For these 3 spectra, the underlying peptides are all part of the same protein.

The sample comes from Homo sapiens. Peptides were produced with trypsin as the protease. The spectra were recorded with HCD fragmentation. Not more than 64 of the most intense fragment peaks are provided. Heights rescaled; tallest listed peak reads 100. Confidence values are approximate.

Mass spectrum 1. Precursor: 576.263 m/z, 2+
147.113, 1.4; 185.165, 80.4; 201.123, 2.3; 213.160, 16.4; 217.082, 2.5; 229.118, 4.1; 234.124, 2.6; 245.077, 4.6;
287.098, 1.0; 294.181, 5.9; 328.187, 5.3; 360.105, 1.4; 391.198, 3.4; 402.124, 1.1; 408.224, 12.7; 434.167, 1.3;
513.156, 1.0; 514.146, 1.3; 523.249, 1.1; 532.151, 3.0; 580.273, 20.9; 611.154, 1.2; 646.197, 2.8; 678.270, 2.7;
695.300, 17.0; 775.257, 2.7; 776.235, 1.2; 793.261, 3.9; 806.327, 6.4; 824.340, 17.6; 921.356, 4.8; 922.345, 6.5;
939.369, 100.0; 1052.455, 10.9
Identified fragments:
- y8, 939.37
- a2, 185.17
- y5, 580.27
- y7, 824.34
- y6, 695.30
- b2, 213.16
- y3, 408.22
- y9, 1052.46
- y8-NH3, 922.35
- y7-H2O, 806.33
- y2, 294.18
- b3, 328.19
- y8-H2O, 921.36
- int(DQ(deam)), 245.08
- int(ID), 229.12
- y3-NH3, 391.20
- y6-NH3, 678.27
- int(DQ(deam)-CO), 217.08
- int(ID-CO), 201.12
- y1, 147.11
- int(DQ(deam)D), 360.11
- int(GDNF), 434.17
- y4, 523.25
- int(DGDN), 402.12
- int(GDN), 287.10
Sequences that fit:
* VIDQ(deam)DGDNFK | secure

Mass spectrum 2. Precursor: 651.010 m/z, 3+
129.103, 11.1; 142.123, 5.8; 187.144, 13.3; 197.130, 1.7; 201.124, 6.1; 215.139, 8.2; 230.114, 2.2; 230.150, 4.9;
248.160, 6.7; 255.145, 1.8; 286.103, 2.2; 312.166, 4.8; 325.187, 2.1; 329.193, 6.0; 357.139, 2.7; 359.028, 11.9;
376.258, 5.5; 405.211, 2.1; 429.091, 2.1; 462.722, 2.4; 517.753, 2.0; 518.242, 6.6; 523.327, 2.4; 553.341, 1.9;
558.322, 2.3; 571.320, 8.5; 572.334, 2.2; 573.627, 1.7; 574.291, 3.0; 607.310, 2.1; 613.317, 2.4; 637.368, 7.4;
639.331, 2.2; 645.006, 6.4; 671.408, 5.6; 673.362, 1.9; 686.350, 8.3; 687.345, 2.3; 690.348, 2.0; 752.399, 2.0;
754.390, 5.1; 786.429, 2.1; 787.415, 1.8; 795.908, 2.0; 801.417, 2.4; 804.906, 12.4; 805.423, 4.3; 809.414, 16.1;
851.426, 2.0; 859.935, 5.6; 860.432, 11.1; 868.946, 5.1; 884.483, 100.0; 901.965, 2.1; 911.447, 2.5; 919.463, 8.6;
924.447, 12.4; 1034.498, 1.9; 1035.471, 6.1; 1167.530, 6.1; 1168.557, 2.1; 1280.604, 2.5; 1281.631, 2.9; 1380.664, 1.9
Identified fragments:
- y7, 809.41
- a2, 187.14
- y8, 924.45
- y14²⁺, 804.91
- y1-H2O, 129.10
- y15-NH3²⁺, 860.43
- y16²⁺, 919.46
- b2, 215.14
- y5, 637.37
- y2, 248.16
- y9-NH3²⁺, 518.24
- precursor-H2O³⁺, 645.01
- y10, 1167.53
- y9-NH3, 1035.47
- y15-H2O²⁺, 859.94
- b6, 671.41
- y3, 376.26
- y13²⁺, 754.39
- y15²⁺, 868.95
- y2-H2O, 230.15
- y11, 1280.60
- y4, 523.33
- y8²⁺, 462.72
- y16³⁺, 613.32
- int(TQ), 230.11
- b5, 572.33
- b3-H2O, 325.19
- y7²⁺, 405.21
- y9-H2O²⁺, 517.75
- y14-H2O²⁺, 795.91
- y6, 752.40
- y12²⁺, 690.35
- y9-H2O, 1034.50
- b2-H2O, 197.13
Sequences that fit:
* LTQTKVIDQDGDNFKTK | secure

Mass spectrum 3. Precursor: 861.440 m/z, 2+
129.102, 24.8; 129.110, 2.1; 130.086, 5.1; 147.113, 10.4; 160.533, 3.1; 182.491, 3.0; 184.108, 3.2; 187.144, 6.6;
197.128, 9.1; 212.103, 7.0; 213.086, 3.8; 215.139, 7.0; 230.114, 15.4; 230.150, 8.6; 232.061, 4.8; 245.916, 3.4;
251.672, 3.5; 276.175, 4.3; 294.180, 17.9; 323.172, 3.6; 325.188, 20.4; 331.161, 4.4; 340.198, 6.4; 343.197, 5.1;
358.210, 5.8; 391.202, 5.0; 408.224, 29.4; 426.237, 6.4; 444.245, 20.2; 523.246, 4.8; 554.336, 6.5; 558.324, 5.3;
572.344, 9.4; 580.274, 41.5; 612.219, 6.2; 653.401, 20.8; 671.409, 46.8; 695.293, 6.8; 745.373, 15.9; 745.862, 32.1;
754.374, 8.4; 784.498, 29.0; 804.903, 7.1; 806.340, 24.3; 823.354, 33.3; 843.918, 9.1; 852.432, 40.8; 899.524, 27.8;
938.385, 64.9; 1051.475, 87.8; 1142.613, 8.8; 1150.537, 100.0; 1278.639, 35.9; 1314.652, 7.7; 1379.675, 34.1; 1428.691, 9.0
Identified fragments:
- y10, 1150.54
- y9, 1051.48
- y8, 938.39
- b6, 671.41
- y5, 580.27
- precursor-H2O²⁺, 852.43
- y11, 1278.64
- y12, 1379.68
- y7, 823.35
- y13-NH3²⁺, 745.86
- y3, 408.22
- b7, 784.50
- b8, 899.52
- y1-H2O, 129.10
- y7-NH3, 806.34
- b6-H2O, 653.40
- b3-H2O, 325.19
- b4, 444.25
- y2, 294.18
- y13-H2O²⁺, 745.37
- int(TQ), 230.11
- y1, 147.11
- b5, 572.34
- b2-H2O, 197.13
- b13, 1428.69
- b10, 1142.61
- int(TK), 230.15
- y13²⁺, 754.37
- b12, 1314.65
- y14²⁺, 804.90
- int(TQ-H2O), 212.10
- b2, 215.14
- y6, 695.29
- a2, 187.14
- b5-H2O, 554.34
- b4-H2O, 426.24
- int(QTK-H2O), 340.20
- int(QTK), 358.21
- y1-NH3, 130.09
- b3, 343.20
- y3-NH3, 391.20
- y4, 523.25
- int(TQT), 331.16
Sequences that fit:
* LTQTKVIDQDGDNFK | secure

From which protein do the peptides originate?
Retinol-binding protein 2 (RBP2, P50120).

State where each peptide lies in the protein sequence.
LTQTKVIDQDGDNFK (37-51), LTQTKVIDQDGDNFKTK (37-53), VIDQDGDNFK (42-51).

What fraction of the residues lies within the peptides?
13% (17 of 134 residues).